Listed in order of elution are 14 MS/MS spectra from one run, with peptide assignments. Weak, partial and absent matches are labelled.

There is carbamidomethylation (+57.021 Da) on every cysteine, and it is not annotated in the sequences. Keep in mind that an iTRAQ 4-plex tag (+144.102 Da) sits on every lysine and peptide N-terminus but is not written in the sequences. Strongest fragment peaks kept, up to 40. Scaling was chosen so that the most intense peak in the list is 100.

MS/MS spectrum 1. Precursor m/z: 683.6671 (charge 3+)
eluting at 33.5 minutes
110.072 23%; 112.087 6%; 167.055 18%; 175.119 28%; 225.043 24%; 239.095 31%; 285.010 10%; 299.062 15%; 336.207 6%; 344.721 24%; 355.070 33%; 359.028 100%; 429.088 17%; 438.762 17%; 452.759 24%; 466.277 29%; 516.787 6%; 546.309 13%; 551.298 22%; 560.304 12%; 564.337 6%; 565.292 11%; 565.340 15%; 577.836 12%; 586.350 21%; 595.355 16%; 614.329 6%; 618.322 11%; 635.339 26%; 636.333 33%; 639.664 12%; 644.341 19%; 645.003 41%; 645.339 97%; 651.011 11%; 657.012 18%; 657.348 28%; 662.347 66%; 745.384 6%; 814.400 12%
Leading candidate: KRDSEAGSST(+79.97)PTTSTR, very strong
Elemental formula: C73[13C]6H138N25[15N]2O34P
Bonds covered: 7 of 15
Protein: SWI/SNF-related matrix-associated actin-dependent regulator of chromatin subfamily A member 4 (Smarca4, Q3TKT4)
Organism: Mus musculus
Annotated peaks: 175.119 y1+, 565.292 y5+, 662.347 y6+, 344.721 b3++, 452.759 b5++, 516.787 b7++, 560.304 b8++, 644.341 y6-H2O+, 745.384 y7-H3PO4+, 336.207 b3-NH3++, 551.298 b8-H2O++, 645.339 b10-H3PO4++, 651.011 precursor-H3PO4+++, 112.087 R-NH3 immonium

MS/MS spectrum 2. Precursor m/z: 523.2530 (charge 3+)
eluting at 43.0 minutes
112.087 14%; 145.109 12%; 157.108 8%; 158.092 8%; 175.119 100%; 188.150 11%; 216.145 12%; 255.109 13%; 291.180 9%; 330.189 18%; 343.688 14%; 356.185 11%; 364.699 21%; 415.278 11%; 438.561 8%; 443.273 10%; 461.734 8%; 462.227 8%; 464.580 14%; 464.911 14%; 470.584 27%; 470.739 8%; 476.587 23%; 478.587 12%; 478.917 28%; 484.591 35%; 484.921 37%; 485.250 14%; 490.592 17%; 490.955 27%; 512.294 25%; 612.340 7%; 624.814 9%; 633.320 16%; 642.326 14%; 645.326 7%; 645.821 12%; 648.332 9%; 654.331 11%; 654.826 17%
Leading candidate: ANLSPDRGS(+79.97)RDR, strong; ANLS(+79.97)PDRGSRDR, very weak
Elemental formula: C56[13C]3H103N23[15N]O24P
Bonds covered: 4 of 11
Protein: Zinc finger CCCH domain-containing protein 18 (Zc3h18, Q0P678)
Organism: Mus musculus
Annotated peaks for the first candidate: 175.119 y1+, 216.145 b1+, 330.189 b2+, 443.273 b3+, 157.108 y1-H2O+, 158.092 y1-NH3+, 364.699 y6-H3PO4++, 470.739 y8-H3PO4++, 512.294 b4-H2O+, 648.332 b11-H3PO4++, 188.150 a1+, 415.278 a3+, 490.592 precursor-H3PO4+++, 112.087 R-NH3 immonium, 145.109 whole tag

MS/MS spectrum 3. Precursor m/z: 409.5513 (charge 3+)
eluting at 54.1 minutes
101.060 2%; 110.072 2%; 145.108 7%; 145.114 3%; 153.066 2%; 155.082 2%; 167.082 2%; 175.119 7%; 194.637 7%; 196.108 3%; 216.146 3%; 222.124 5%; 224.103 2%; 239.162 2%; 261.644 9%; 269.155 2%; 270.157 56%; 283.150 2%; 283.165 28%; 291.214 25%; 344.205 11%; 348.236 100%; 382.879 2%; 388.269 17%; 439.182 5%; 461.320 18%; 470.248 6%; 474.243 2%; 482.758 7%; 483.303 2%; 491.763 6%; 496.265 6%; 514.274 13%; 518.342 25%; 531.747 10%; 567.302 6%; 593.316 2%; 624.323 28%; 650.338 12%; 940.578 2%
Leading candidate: AQTS(+79.97)PGLGK, moderate; AQT(+79.97)SPGLGK, very weak
Protein: Thioredoxin reductase 3 (Txnrd3, Q99MD6)
Organism: Mus musculus
Annotated peaks for the first candidate: 291.214 y1+, 348.236 y2+, 461.320 y3+, 518.342 y4+, 216.146 b1+, 344.205 b2+, 514.274 b4-H3PO4+, 155.082 int. PG, 145.108 whole tag

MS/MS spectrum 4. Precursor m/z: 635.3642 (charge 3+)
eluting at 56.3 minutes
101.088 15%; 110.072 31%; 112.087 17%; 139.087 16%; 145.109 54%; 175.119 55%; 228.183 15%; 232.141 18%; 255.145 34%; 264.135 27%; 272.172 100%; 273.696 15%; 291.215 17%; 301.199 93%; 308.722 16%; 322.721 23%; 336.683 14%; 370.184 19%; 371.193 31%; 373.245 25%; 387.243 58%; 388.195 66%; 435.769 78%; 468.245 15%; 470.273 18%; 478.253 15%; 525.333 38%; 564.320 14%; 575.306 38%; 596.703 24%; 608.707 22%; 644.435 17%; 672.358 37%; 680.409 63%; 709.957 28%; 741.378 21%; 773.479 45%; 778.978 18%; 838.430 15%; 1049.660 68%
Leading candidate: SSS(+79.97)PKPKPLPTPR, moderate; SS(+79.97)SPKPKPLPTPR, very weak
Protein: E3 ubiquitin-protein ligase MYCBP2 (Mycbp2, Q7TPH6)
Organism: Mus musculus
Annotated peaks for the first candidate: 175.119 y1+, 272.172 y2+, 470.273 y4+, 680.409 y6+, 1049.660 y8+, 525.333 y8++, 709.957 y10++, 232.141 b1+, 255.145 y2-NH3+, 388.195 b3-H3PO4+, 112.087 R-NH3 immonium, 145.109 whole tag

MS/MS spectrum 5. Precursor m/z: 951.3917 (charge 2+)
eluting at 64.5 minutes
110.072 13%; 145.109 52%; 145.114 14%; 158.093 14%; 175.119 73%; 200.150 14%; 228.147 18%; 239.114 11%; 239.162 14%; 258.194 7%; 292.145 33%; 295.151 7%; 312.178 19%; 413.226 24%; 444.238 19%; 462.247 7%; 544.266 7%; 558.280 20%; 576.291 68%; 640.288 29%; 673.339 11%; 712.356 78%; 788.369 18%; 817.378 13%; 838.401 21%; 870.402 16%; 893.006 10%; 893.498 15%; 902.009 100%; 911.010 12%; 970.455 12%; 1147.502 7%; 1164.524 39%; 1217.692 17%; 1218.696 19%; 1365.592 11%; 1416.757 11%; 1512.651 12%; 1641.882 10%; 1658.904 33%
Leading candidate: M(+15.99)FSNPDNGS(+79.97)PAMTHR, very strong
Elemental formula: C72[13C]3H117N23[15N]O28PS2
Bonds covered: 7 of 14
Protein: Electrogenic sodium bicarbonate cotransporter 1 (Slc4a4, O88343)
Organism: Mus musculus
Annotated peaks: 175.119 y1+, 312.178 y2+, 413.226 y3+, 544.266 y4+, 712.356 y6+, 292.145 b1+, 640.288 b4+, 158.093 y1-NH3+, 295.151 y2-NH3+, 838.401 y8-H3PO4+, 1164.524 y11-H3PO4+, 1365.592 y13-H3PO4+, 462.247 b3-CH4SO+, 576.291 b4-CH4SO+, 673.339 b5-CH4SO+, 788.369 b6-CH4SO+, 239.114 int. TH, 110.072 H immonium, 145.109 whole tag

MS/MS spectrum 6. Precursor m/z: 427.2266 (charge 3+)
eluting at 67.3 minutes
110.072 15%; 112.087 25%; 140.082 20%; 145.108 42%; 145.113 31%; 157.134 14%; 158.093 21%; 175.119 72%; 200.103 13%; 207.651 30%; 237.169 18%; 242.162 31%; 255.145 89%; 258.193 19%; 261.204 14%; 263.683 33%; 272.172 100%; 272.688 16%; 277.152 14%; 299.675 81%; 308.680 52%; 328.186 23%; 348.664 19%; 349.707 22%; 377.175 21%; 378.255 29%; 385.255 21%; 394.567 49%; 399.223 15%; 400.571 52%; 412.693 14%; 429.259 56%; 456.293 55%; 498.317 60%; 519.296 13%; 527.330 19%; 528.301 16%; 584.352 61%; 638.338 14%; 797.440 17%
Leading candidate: LRS(+79.97)DGAAIPR, very strong
Elemental formula: C48[13C]3H91N17[15N]O18P
Bonds covered: 8 of 9
Protein: SLIT-ROBO Rho GTPase-activating protein 3 (Srgap3, Q812A2)
Organism: Mus musculus
Annotated peaks: 175.119 y1+, 272.172 y2+, 385.255 y3+, 456.293 y4+, 527.330 y5+, 584.352 y6+, 258.193 b1+, 207.651 b2++, 348.664 b4++, 377.175 b5++, 412.693 b6++, 158.093 y1-NH3+, 255.145 y2-NH3+, 242.162 b3-H3PO4++, 299.675 b4-H3PO4++, 328.186 b5-H3PO4++, 797.440 b7-H3PO4+, 399.223 b7-H3PO4++, 394.567 precursor-H3PO4+++, 200.103 int. GAA, 112.087 R-NH3 immonium, 145.108 whole tag

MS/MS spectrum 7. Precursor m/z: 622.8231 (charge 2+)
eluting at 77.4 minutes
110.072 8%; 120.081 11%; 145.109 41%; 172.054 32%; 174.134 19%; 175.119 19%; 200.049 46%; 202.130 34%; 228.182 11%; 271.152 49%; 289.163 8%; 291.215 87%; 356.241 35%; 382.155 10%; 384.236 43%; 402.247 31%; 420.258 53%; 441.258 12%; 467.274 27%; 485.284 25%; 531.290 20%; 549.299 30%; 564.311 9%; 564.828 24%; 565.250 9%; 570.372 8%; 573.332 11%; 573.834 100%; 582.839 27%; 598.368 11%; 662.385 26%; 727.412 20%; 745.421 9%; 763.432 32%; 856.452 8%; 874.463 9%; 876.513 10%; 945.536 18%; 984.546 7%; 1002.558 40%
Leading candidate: GS(+79.97)LTLEEK, very strong
Elemental formula: C45[13C]6H90N11[15N]2O20P
Bonds covered: 7 of 7
Protein: SCY1-like protein 2 (Scyl2, Q8CFE4)
Organism: Mus musculus
Annotated peaks: 291.215 y1+, 420.258 y2+, 549.299 y3+, 662.385 y4+, 763.432 y5+, 876.513 y6+, 202.130 b1+, 402.247 y2-H2O+, 531.290 y3-H2O+, 745.421 y5-H2O+, 945.536 y7-H3PO4+, 271.152 b2-H3PO4+, 384.236 b3-H3PO4+, 485.284 b4-H3PO4+, 565.250 b4-H2O+, 598.368 b5-H3PO4+, 727.412 b6-H3PO4+, 856.452 b7-H3PO4+, 174.134 a1+, 573.834 precursor-H3PO4++, 145.109 whole tag

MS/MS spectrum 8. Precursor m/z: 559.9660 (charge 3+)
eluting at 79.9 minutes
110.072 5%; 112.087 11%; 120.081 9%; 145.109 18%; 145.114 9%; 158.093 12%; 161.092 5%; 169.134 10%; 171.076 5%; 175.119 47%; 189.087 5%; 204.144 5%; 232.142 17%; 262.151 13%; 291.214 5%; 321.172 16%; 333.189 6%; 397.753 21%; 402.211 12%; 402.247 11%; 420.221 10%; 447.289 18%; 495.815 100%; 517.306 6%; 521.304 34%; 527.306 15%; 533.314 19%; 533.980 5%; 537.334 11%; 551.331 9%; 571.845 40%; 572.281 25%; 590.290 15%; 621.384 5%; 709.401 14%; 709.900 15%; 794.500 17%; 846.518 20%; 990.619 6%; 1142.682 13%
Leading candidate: STSST(+79.97)PVKFISR, strong
Elemental formula: C65[13C]6H121N18[15N]2O24P
Bonds covered: 8 of 11
Protein: Cysteine-rich protein 2-binding protein (Kat14, Q8CID0)
Organism: Mus musculus
Annotated peaks: 175.119 y1+, 262.151 y2+, 794.500 y5+, 397.753 y5++, 447.289 y6++, 990.619 y7+, 495.815 y7++, 232.142 b1+, 333.189 b2+, 420.221 b3+, 158.093 y1-NH3+, 537.334 y8-H3PO4++, 402.211 b3-H2O+, 590.290 b5-H3PO4+, 204.144 a1+, 527.306 precursor-H3PO4+++, 161.092 int. TS-CO, 171.076 int. TS-H2O, 189.087 int. TS, 112.087 R-NH3 immonium, 120.081 F immonium, 145.109 whole tag

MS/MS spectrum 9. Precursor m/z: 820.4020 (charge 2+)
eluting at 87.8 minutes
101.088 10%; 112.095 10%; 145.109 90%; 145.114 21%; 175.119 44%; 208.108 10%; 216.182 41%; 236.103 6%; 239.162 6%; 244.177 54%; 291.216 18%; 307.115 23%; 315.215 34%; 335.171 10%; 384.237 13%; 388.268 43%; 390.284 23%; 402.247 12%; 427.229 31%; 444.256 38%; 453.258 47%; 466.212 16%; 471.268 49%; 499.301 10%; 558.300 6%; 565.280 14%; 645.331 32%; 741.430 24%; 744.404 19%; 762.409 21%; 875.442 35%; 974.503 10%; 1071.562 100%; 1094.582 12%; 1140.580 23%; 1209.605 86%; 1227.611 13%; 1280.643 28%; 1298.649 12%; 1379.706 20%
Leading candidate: VASS(+79.97)PVMVSNPATR, very strong
Elemental formula: C63[13C]3H115N19[15N]O24PS
Bonds covered: 11 of 13
Protein: Host cell factor 1 (Hcfc1, Q61191)
Organism: Mus musculus
Annotated peaks: 175.119 y1+, 444.256 y4+, 558.300 y5+, 645.331 y6+, 744.404 y7+, 875.442 y8+, 974.503 y9+, 1071.562 y10+, 244.177 b1+, 315.215 b2+, 402.247 b3+, 427.229 y4-NH3+, 1140.580 y11-H3PO4+, 1227.611 y12-H3PO4+, 1298.649 y13-H3PO4+, 384.237 b3-H2O+, 471.268 b4-H3PO4+, 216.182 a1+, 145.109 whole tag

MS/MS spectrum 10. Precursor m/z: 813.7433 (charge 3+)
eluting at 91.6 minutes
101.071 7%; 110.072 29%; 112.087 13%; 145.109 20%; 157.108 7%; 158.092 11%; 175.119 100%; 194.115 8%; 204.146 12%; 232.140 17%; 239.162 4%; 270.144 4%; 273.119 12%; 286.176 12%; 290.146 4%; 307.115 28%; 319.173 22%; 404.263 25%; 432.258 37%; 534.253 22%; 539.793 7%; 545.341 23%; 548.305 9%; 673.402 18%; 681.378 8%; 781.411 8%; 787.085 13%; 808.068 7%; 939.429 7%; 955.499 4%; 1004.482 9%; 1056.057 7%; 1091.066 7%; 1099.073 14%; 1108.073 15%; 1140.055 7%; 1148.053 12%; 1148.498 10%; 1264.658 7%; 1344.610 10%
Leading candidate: SSILQHERPVSIYQS(+79.97)SIDR, very weak; SSILQHERPVSIY(+79.97)QSSIDR, very weak; SSILQHERPVSIYQSS(+79.97)IDR, very weak; SSILQHERPVS(+79.97)IYQSSIDR, very weak
Protein: Sorbin and SH3 domain-containing protein 2 (Sorbs2, Q3UTJ2)
Organism: Mus musculus
Annotated peaks for the first candidate: 175.119 y1+, 290.146 y2+, 1148.498 y9+, 1344.610 y11+, 1004.482 y16++, 232.140 b1+, 319.173 b2+, 432.258 b3+, 545.341 b4+, 673.402 b5+, 548.305 b8++, 157.108 y1-H2O+, 158.092 y1-NH3+, 273.119 y2-NH3+, 939.429 y15-NH3++, 955.499 y16-H3PO4++, 539.793 b8-NH3++, 204.146 a1+, 404.263 a3+, 808.068 precursor-NH3+++, 101.071 Q immonium, 110.072 H immonium, 112.087 R-NH3 immonium, 145.109 whole tag

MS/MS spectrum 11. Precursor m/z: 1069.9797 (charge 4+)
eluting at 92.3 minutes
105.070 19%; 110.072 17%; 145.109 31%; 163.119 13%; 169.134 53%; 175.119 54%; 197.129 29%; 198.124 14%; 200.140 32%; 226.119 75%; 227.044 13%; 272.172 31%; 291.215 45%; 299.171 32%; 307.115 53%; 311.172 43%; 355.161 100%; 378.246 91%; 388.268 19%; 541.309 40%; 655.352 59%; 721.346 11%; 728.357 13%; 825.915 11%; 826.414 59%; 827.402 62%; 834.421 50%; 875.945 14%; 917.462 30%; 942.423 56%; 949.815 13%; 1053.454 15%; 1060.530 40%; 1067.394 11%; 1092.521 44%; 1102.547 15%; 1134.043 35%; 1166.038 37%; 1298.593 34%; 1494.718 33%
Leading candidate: RYVSS(+79.97)DGTEKEEVTM(+15.99)QGM(+15.99)PQEPVNIEDGDNYSK, weak; RYVS(+79.97)SDGTEKEEVTM(+15.99)QGM(+15.99)PQEPVNIEDGDNYSK, very weak; RYVSSDGT(+79.97)EKEEVTM(+15.99)QGM(+15.99)PQEPVNIEDGDNYSK, very weak
Protein: Ankyrin-2 (Ank2, Q8C8R3)
Organism: Mus musculus
Annotated peaks for the first candidate: 291.215 y1+, 378.246 y2+, 541.309 y3+, 655.352 y4+, 827.402 y6+, 942.423 y7+, 1298.593 y10+, 1494.718 y12+, 1053.454 y8-H2O+, 834.421 b6-H3PO4+, 826.414 b12-H3PO4++, 875.945 b13-H3PO4++, 1092.521 b17-H3PO4++, 1166.038 b18-H3PO4++, 169.134 int. PV-CO, 197.129 int. PV, 198.124 int. PQ-CO, 226.119 int. PQ, 311.172 int. PVN, 355.161 int. PQE, 145.109 whole tag

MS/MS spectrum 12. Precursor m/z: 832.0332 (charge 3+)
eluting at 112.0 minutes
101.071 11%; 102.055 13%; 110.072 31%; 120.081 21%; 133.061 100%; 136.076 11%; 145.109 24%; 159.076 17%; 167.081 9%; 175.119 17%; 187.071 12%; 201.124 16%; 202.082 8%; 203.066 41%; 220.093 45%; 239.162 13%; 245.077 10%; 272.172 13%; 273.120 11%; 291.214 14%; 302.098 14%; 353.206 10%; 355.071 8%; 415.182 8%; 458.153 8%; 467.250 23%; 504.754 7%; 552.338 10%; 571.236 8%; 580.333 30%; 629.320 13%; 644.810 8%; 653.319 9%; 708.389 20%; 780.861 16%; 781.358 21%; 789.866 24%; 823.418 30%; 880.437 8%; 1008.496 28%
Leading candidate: AHNLQDGQLS(+79.97)DTGDLGEDIASN, strong; AHNLQDGQLSDT(+79.97)GDLGEDIASN, very weak
Elemental formula: C95[13C]3H157N29[15N]O44P
Bonds covered: 9 of 21
Protein: Kinesin-like protein KIF21A (Kif21a, Q9QXL2)
Organism: Mus musculus
Annotated peaks for the first candidate: 133.061 y1+, 220.093 y2+, 353.206 b2+, 467.250 b3+, 580.333 b4+, 708.389 b5+, 823.418 b6+, 880.437 b7+, 1008.496 b8+, 504.754 b8++, 202.082 y2-H2O+, 203.066 y2-NH3+, 273.120 y3-H2O+, 653.319 b11-H3PO4++, 789.866 b14-H3PO4++, 552.338 a4+, 159.076 int. TG, 187.071 int. GE, 245.077 int. ED, 302.098 int. GED, 415.182 int. DLGE, 101.071 Q immonium, 102.055 E immonium, 110.072 H immonium, 145.109 whole tag

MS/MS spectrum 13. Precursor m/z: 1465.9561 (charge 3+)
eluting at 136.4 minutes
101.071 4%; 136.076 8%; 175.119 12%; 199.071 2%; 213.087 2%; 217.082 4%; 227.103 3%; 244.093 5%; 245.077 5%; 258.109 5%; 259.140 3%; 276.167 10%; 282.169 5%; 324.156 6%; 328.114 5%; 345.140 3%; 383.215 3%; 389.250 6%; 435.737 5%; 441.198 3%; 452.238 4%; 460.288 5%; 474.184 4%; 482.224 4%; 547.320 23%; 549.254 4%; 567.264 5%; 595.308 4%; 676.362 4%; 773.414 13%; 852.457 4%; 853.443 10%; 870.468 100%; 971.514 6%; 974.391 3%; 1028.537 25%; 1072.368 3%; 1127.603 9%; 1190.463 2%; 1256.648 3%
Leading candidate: HTS(+79.97)DYEDTDTEGGAYTDQELDETLNDEVGTPPESAITR, moderate
Annotated peaks: 175.119 y1+, 276.167 y2+, 389.250 y3+, 460.288 y4+, 547.320 y5+, 676.362 y6+, 773.414 y7+, 870.468 y8+, 435.737 y8++, 971.514 y9+, 1028.537 y10+, 1127.603 y11+, 1256.648 y12+, 282.169 b1+, 383.215 b2+, 1072.368 b7+, 259.140 y2-NH3+, 852.457 y8-H2O+, 853.443 y8-NH3+, 452.238 b3-H3PO4+, 567.264 b4-H3PO4+, 974.391 b7-H3PO4+, 1190.463 b9-H3PO4+, 199.071 int. DT-H2O, 217.082 int. DT, 227.103 int. PE, 244.093 int. DQ, 245.077 int. ED, 258.109 int. QE, 324.156 int. PPE, 345.140 int. TDQ, 474.184 int. TDQE, 482.224 int. PPESA, 595.308 int. PPESAI, 101.071 Q immonium, 136.076 Y immonium

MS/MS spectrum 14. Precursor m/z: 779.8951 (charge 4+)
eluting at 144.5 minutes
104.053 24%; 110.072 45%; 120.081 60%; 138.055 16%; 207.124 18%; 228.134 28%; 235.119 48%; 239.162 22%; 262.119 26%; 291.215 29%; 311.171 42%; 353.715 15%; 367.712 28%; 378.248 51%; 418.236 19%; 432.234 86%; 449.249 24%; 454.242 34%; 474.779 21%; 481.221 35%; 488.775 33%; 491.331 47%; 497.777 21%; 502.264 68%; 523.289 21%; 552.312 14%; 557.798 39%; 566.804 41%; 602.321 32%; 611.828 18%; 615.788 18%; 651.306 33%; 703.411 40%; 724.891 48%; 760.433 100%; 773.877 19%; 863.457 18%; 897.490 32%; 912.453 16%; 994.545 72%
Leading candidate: NRHS(+79.97)LEISSALNMFNIAPHGPDISK, very strong
Elemental formula: C127[13C]6H215N38[15N]2O42PS
Bonds covered: 10 of 24
Protein: E3 ubiquitin-protein ligase MYCBP2 (Mycbp2, Q7TPH6)
Organism: Mus musculus
Annotated peaks: 291.215 y1+, 378.248 y2+, 491.331 y3+, 703.411 y5+, 760.433 y6+, 897.490 y7+, 449.249 y7++, 994.545 y8+, 497.777 y8++, 552.312 b3+, 481.221 b6++, 773.877 b12++, 311.171 b4-H3PO4++, 367.712 b5-H3PO4++, 863.457 b6-H3PO4+, 432.234 b6-H3PO4++, 488.775 b7-H3PO4++, 615.788 b9-H2O++, 651.306 b10-H2O++, 724.891 b12-H3PO4++, 207.124 int. PH-CO, 228.134 int. LN, 235.119 int. PH, 262.119 int. FN, 104.053 M immonium, 110.072 H immonium, 120.081 F immonium

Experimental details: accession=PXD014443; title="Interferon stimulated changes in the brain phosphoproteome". Organism: Mus musculus. Sample conditions: material: primary astrocytes; extract: singly phosphorylated peptides; fraction: 2. Protease for the digest: trypsin. The instrument in this experiment was Q Exactive.